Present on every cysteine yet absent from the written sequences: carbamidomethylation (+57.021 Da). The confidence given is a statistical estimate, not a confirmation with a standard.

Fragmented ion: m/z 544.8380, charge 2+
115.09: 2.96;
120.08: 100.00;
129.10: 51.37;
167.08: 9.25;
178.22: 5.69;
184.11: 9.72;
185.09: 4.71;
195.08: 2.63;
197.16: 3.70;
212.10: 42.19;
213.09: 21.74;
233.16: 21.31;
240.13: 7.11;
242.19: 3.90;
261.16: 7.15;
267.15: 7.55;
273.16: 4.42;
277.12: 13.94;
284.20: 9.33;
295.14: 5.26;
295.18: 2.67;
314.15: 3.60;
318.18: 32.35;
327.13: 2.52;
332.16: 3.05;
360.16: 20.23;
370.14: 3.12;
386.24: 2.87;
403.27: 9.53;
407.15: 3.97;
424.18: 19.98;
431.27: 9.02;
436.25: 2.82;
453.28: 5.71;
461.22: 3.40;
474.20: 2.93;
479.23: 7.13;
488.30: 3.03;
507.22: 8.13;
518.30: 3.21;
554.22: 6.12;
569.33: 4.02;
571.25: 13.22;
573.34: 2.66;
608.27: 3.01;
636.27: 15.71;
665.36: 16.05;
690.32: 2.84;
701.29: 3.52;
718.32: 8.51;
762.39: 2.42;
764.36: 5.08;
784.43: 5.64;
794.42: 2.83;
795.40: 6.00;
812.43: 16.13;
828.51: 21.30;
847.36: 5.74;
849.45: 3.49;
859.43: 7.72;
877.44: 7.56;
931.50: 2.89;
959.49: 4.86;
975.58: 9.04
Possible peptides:
1. IFGGLILDIK - highly likely, 85%
2. LFGGLILDIK - less likely, 5%
Elemental formula: C53H89N11O13; Calculated mass: 1087.6641 Da; Precursor error: -2.5 ppm; Intensity explained: 39%; Bond coverage: 4 of 9; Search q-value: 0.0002; Order not shown by the fragments: G4-I6, L7-K10
Matched peaks, taking the likeliest candidate: 120.08 [imm F]; 129.10 [y1-H2O]; 233.16 [a2]; 242.19 [y2-H2O]; 261.16 [b2]; 284.20 [GLI internal]; 318.18 [b3]; 488.30 [y4]; 828.51 [y8]; 975.58 [y9]

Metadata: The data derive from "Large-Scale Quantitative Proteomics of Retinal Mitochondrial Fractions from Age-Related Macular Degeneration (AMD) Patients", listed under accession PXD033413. The sample was taken from Homo sapiens. Protein digestion was performed with trypsin. Tandem mass spectra were obtained on Orbitrap Fusion Lumos.